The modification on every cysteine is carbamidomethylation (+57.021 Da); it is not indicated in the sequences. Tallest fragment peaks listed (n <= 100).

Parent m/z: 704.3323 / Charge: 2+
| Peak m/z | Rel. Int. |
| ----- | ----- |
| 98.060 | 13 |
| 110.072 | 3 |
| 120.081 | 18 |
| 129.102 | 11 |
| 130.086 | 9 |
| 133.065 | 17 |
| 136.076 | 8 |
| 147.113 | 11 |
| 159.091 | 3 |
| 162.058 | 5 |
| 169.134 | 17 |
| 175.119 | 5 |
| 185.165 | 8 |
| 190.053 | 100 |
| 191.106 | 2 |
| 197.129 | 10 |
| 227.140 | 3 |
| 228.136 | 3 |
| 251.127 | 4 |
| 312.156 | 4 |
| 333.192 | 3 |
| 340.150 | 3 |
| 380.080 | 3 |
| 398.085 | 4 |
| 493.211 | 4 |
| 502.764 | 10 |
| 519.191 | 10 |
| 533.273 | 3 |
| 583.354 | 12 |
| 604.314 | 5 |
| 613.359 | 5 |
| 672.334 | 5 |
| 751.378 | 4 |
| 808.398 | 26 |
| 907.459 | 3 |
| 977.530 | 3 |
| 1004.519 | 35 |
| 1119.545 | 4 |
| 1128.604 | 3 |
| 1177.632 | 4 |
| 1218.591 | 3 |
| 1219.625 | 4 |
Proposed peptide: [Acetyl]-M[Oxidation]VDPVGFAEAWK
Confidence: 90%
Elemental formula: C65H94N14O19S
Error: -2.8 ppm
Matched intensity: 71%
Bond coverage: 10 of 11
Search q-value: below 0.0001
From protein: Breakpoint cluster region protein (BCR, P11274)
Observed mass: 1406.650 Da
Order taken from the database: E9-A10
Identified fragments: 120.081 (imm F), 129.102 (y1-H2O), 130.086 (y1-NH3), 147.113 (y1), 159.091 (imm W), 162.058 (a1), 169.134 (int. PV-CO), 190.053 (b1), 197.129 (int. PV), 312.156 (int. VDP), 333.192 (y2), 340.150 (b3-CH4SO), 502.764 (y9^2), 533.273 (y4), 604.314 (y5), 672.334 (prec-CH4SO^2), 751.378 (y6), 808.398 (y7), 907.459 (y8), 1004.519 (y9), 1119.545 (y10)

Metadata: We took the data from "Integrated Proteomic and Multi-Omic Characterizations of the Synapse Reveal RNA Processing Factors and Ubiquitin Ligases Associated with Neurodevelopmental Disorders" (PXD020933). Species in the dataset: Homo sapiens and Mus musculus. Recorded for this sample: strain: hiPSC-derived induced neurons; material: induced neurons; time: 3 weeks; extract: postsynaptic density fraction. enzyme=trypsin. Mass spectrometer Q Exactive, fragmentation HCD.